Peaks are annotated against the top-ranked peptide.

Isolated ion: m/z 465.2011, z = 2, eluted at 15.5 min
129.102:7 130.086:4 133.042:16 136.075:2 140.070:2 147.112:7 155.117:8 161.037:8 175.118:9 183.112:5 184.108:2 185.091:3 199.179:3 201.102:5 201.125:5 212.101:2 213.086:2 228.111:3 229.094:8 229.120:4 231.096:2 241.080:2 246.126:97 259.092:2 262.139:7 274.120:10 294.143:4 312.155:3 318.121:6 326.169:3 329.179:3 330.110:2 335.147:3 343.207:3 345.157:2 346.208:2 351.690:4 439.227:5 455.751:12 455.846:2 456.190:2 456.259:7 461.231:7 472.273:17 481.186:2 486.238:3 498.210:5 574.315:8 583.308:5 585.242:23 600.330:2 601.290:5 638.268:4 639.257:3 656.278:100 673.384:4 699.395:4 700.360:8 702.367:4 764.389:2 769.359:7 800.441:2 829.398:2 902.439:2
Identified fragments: 175.118 y1 +R, 335.147 y2 +C(+57.02), 498.210 y3 +Y, 585.242 y4 +S, 656.278 y5 +A, 769.359 y6 +I, 274.120 b2 +C(+57.02)I, 345.157 b3 +A, 318.121 y2-NH3, 481.186 y3-NH3, 638.268 y5-H2O, 639.257 y5-NH3, 133.042 a1, 246.126 a2, 456.190 precursor-H2O 2+, 136.075 imm(Y)
Peptide candidates:
1. C(+57.02)IASYC(+57.02)R (firm, 99%)
Theoretical neutral mass: 928.3895 Da
Mass error: -2.0 ppm
Share of listed intensity explained: 57%
Protein: Protein-tyrosine-phosphatase (ptpn-22, Q95Y26)
Location: 363-369
Protein's organism: Caenorhabditis elegans
Residues whose order the peaks leave open: none

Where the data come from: The material is from Caenorhabditis elegans. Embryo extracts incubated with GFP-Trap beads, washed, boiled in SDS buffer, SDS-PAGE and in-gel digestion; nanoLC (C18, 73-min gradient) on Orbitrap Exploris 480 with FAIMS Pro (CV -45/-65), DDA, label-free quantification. Conditions of this sample: material: embryos; treatment: heat stress (26 °C); extract: GFP-Trap immunoprecipitation. Proteolysis: trypsin. Recorded with HCD fragmentation (instrument: Orbitrap Exploris 480).